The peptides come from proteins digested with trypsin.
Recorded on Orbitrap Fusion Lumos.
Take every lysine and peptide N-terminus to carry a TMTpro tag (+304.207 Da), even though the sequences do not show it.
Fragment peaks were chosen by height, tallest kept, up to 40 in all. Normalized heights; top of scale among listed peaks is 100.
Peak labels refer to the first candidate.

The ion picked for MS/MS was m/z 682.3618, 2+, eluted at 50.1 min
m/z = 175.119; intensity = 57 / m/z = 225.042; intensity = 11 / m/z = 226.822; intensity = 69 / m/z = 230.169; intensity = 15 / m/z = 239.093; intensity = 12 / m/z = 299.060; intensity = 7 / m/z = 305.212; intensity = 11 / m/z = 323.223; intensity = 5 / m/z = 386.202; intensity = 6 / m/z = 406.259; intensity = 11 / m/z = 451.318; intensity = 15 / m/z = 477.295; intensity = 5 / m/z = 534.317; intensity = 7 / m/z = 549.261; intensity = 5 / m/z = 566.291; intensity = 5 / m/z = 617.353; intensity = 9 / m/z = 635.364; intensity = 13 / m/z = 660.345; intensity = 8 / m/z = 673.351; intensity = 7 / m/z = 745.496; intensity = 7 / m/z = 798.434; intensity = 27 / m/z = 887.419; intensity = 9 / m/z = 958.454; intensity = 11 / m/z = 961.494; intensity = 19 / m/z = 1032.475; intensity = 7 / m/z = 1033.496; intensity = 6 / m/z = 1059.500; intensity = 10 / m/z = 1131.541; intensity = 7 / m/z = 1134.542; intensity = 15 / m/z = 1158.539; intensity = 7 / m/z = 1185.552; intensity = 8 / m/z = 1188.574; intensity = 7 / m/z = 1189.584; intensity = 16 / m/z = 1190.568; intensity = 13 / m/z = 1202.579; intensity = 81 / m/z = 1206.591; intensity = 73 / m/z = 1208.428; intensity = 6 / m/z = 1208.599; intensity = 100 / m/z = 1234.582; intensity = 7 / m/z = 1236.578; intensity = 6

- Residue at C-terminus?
  R, that is, arginine.

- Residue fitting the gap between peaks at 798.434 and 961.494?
  That is a gap of 163.060, so it matches tyrosine (Y) (residue mass 163.063).

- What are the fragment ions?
  y1 (175.119) | y4 (566.291) | y7 (887.419) | y8 (958.454) | b1 (406.259) | b2 (477.295) | b3 (534.317) | b4 (635.364) | b5 (798.434) | b6 (961.494) | b8 (1189.584) | y3-NH3 (386.202) | y4-NH3 (549.261) | b4-H2O (617.353) | precursor-H2O²⁺ (673.351) | cleaved tag (305.212)

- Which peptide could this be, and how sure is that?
  TAGTYYLDR, 99%

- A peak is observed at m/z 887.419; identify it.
  m/z 887.419 is assigned as y7, that is, the last 7 residues (GTYYLDR), charge 1+.